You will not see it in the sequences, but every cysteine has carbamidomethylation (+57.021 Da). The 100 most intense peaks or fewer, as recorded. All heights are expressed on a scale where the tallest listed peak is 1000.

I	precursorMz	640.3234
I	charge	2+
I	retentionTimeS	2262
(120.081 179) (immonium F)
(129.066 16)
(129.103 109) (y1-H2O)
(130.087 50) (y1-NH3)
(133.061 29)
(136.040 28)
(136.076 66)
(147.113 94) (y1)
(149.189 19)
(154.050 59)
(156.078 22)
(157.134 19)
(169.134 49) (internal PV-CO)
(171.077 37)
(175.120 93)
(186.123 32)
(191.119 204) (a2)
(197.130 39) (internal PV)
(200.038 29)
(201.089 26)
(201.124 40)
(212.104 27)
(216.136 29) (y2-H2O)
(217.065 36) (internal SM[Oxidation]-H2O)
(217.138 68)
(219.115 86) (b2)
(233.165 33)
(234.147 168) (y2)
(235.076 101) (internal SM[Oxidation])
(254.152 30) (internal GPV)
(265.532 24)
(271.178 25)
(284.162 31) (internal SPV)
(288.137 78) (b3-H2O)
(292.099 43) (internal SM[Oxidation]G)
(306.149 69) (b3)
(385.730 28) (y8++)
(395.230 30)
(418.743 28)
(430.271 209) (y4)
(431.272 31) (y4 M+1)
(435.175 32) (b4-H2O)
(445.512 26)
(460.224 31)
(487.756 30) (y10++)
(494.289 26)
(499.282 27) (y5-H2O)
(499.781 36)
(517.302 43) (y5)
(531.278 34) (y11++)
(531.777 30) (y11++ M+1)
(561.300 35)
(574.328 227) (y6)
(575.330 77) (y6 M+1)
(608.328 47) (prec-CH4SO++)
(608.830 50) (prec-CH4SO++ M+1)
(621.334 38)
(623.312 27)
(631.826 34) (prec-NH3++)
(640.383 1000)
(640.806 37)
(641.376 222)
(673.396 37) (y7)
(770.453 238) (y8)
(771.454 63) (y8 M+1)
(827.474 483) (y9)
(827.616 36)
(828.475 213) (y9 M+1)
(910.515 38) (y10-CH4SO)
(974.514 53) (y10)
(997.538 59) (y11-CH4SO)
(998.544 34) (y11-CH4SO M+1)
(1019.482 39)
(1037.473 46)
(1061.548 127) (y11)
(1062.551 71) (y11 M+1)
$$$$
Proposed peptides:
- AFSM[Oxidation]GPVGSPVSK - 99%
Calculated mass: 1278.6278 Da
Cleavages seen: 10 of 12
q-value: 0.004
Neutral mass: 1278.632 Da
Cleavage: one end was not made by the enzyme
Residues the ladder does not order: A1-F2, P10-V11

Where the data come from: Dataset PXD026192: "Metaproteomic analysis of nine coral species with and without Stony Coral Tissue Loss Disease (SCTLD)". Conditions of this sample: organism: Diploria labyrinthiformis; material: coral nubbin (tissue with skeleton). Digestion protease: trypsin. Instrument: Orbitrap Fusion Lumos.